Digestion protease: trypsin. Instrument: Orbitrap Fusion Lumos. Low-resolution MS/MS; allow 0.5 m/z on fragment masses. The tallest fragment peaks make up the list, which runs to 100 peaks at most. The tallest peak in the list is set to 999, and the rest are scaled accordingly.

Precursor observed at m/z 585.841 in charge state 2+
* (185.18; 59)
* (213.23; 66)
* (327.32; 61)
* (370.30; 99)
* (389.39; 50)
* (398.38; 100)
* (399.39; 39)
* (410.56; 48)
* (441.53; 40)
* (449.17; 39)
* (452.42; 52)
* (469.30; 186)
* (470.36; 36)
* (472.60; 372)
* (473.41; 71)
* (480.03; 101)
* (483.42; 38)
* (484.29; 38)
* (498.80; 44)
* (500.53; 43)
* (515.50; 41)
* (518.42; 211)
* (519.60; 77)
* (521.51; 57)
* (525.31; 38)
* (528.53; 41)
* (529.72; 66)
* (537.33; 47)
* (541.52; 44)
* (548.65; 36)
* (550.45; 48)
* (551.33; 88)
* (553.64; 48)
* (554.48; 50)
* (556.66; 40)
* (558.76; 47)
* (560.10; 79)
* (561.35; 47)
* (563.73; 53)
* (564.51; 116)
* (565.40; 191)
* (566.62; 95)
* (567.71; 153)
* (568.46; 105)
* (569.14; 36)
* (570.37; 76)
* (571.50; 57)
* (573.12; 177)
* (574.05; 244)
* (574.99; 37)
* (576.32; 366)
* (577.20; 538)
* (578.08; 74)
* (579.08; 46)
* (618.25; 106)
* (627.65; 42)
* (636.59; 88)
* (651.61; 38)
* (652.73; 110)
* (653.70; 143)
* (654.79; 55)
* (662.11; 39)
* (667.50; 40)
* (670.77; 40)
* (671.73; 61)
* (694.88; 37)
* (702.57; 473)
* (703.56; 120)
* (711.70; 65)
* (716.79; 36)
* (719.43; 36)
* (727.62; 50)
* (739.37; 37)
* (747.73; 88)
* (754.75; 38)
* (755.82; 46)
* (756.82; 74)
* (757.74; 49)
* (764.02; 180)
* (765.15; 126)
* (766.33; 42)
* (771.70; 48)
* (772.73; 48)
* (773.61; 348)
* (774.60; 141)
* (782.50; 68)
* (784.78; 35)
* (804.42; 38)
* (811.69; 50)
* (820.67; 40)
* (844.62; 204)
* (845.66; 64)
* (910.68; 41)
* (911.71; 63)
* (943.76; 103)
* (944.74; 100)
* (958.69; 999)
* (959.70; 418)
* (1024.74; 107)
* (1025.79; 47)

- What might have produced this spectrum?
  LVNAALAEELK (very strong, 99%)

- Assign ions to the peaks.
  213.23 b2+, 327.32 b3+, 370.30 a4+, 389.39 y3+, 398.38 b4+, 452.42 b5-NH3+, 469.30 b5+, 470.36 b5+ M+1, 480.03 y9++, 518.42 y4+, 519.60 y4+ M+1, 564.51 b6-H2O+, 565.40 b6-NH3+, 577.20 prec-H2O++, 636.59 b7-NH3+, 653.70 b7+, 654.79 b7+ M+1, 702.57 y6+, 703.56 y6+ M+1, 773.61 y7+, 774.60 y7+ M+1, 782.50 b8+, 844.62 y8+, 845.66 y8+ M+1, 911.71 b9+, 958.69 y9+, 959.70 y9+ M+1, 1024.74 b10+, 1025.79 b10+ M+1

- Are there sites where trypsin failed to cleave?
  None were missed.

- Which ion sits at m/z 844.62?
  The ion y8+ gives the peak at m/z 844.62; it corresponds to the last 8 residues (AALAEELK), charge 1+.

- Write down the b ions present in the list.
  b2, b3, b4, b5, b7, b8, b9 and b10.

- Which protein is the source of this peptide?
  Bola-like protein (SELMODRAFT_143426, D8R3T0), residues 54 to 64.